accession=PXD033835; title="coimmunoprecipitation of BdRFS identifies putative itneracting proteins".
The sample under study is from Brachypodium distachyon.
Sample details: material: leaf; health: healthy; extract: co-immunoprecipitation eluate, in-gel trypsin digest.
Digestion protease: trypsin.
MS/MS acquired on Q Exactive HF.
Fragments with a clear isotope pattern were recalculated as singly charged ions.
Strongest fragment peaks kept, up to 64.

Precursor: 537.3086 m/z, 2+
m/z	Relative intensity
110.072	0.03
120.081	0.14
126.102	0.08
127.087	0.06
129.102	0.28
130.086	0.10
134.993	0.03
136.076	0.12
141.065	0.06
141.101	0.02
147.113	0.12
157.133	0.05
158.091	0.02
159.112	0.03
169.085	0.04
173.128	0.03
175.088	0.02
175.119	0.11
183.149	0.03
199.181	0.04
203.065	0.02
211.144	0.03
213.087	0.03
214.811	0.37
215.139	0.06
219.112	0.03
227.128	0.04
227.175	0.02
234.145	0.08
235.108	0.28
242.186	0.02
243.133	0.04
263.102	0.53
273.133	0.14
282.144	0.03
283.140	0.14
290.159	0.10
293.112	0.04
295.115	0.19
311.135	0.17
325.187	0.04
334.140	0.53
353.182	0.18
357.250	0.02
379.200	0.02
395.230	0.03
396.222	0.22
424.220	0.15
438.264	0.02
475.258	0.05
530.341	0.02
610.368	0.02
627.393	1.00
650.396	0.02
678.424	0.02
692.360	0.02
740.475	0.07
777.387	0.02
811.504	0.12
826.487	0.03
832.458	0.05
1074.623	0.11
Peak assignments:
y1 +R: 175.119
y4 +LKN: 530.341
y5 +P: 627.393
y6 +L: 740.475
b2 +DF: 263.102
b3 +A: 334.140
y1-NH3: 158.091
y5-NH3: 610.368
a2: 235.108
int LP-CO: 183.149
int LP: 211.144
int FA: 219.112
int LK: 242.186
imm(F): 120.081
Match: DFALPLKNR
Assignment confidence: very high, 98%
Monoisotopic mass: 1072.6029 Da
Mass error: -0.3 ppm
Share of listed intensity explained: 43%
Cleavages seen: 5 of 8
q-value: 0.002
From protein: Uncharacterized protein (BRADI_1g25430v3, A0A2K2DL14)
Protein's organism: Brachypodium distachyon
Neutral mass: 1072.603 Da
Order taken from the database: D1-F2, L6-N8